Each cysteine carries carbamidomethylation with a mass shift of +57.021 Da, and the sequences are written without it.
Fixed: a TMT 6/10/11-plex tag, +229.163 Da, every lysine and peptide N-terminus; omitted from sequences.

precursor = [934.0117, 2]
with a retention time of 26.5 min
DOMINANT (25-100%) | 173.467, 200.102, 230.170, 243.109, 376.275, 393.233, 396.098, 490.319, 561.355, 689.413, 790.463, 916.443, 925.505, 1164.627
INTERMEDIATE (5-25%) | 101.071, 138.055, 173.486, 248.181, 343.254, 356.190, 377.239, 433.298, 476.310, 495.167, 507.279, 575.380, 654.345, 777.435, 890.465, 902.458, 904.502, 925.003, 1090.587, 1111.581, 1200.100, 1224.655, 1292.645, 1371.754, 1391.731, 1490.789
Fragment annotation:
890.465 → y(8)
1090.587 → y(10)
1391.731 → y(13)
1490.789 → y(14)
377.239 → b(1)
476.310 → b(2)
575.380 → b(3)
777.435 → b(5)
1292.645 → b(10)
925.003 → precursor-H2O^2+
925.505 → precursor-NH3^2+
230.170 → cleaved tag
Assignment: FVVSDSLNSNSVTLR
Est. probability: 90%
Molecular formula: C78[13C]4H136N21[15N]O27; Precursor mass error: +2.1 ppm; Share of listed intensity explained: 25%; Bonds covered: 6 of 14; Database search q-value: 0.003; Protein: Protein kinase domain-containing protein (CHLRE_13g566450v5, A0A2K3CZC6); Location: 208-222; Taxon: Chlamydomonas reinhardtii; Neutral mass: 1866.009 Da; Residues the ladder does not order: S4-D5, S6-L7, N8-N10, S11-R15

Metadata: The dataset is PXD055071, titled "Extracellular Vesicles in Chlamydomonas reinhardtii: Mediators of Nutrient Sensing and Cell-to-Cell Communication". The material is from Chlamydomonas reinhardtii. Sample details: material: extracellular vesicles from culture medium. Digestion of the proteins employed trypsin. The fragmentation method was HCD, and the measurements were made on Orbitrap Fusion.